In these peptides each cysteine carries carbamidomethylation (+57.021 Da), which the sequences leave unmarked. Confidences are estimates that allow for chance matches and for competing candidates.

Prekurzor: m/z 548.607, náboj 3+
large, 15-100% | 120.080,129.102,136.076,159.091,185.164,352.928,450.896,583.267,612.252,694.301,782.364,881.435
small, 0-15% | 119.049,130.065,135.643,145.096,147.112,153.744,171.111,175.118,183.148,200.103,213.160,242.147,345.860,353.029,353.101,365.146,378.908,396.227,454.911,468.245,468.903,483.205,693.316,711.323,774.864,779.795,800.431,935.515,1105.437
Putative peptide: VLNSYWVAQDGTYK
Confidence in the match: very strong, 99%
Modifications: none
Chemical formula: C76H110N18O23
Share of listed intensity explained: 58%
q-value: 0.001
Observed mass: 1642.799 Da
Assigned peaks: [(129.102, "y1-H2O"), (136.076, "Y immonium"), (147.112, "y1"), (159.091, "W immonium"), (171.111, "int. VA"), (185.164, "a2"), (200.103, "int. AQ"), (213.160, "b2"), (365.146, "int. NSY"), (396.227, "b4-H2O"), (468.245, "y4"), (583.267, "y5"), (693.316, "y6-H2O"), (694.301, "y6-NH3"), (711.323, "y6"), (782.364, "y7"), (881.435, "y8")]

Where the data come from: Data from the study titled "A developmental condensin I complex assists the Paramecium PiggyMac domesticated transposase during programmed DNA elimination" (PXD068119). The sample analysed here came from Paramecium tetraurelia. The study asks how the Paramecium PiggyMac (Pgm) domesticated transposase and its PgmL partners are targeted during programmed DNA elimination. Proximity labelling proteomes of Pgm and PgmL4a revealed condensin I subunits, and immunoprecipitations of a developmental condensin tested its physical links to the cleavage machinery. The digest was prepared with trypsin. The spectra were recorded on timsTOF Pro 2.